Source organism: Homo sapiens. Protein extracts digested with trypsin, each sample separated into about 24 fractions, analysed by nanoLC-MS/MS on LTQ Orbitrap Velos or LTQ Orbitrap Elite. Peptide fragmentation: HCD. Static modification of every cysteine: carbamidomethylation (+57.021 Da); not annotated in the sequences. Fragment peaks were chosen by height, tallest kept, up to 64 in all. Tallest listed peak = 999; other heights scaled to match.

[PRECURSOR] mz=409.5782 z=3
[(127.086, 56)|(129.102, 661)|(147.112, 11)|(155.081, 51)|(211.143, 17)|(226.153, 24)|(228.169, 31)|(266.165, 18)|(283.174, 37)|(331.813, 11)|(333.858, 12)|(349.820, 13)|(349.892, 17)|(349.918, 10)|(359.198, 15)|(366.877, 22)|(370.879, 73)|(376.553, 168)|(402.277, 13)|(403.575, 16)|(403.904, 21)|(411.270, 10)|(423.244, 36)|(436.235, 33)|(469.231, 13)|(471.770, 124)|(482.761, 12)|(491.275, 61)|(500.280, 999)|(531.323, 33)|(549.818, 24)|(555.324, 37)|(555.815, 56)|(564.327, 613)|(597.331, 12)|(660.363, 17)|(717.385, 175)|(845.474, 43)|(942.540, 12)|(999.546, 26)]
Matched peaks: 127.09 (int. GP-CO), 129.10 (y1-H2O), 147.11 (y1), 155.08 (int. GP), 211.14 (b2-NH3), 226.15 (int. PK), 228.17 (b2), 266.17 (y4^2), 283.17 (int. KGP), 333.86 (y9^3), 359.20 (y6^2), 376.55 (y10^3), 402.28 (y3), 403.58 (precursor-H2O^3), 403.90 (precursor-NH3^3), 411.27 (int. KGPK), 423.24 (y7^2), 471.77 (y8^2), 482.76 (b9-NH3^2), 491.28 (b9^2), 500.28 (y9^2), 531.32 (y4), 555.32 (y10-H2O^2), 555.82 (y10-NH3^2), 564.33 (y10^2), 660.36 (y5), 717.39 (y6), 845.47 (y7), 942.54 (y8), 999.55 (y9)
First choice: VKGPKGEERVK (0.99)
Modified residues: none | Formula: C53H95N17O16 | Calculated monoisotopic mass: 1225.7143 Da | Precursor error: -1.2 ppm | Protein: Filamin-A (FLNA, P21333) | Location: 519-529 | Taxon: Homo sapiens | Observed mass: 1225.713 Da | Order not fixed by the main ion series: none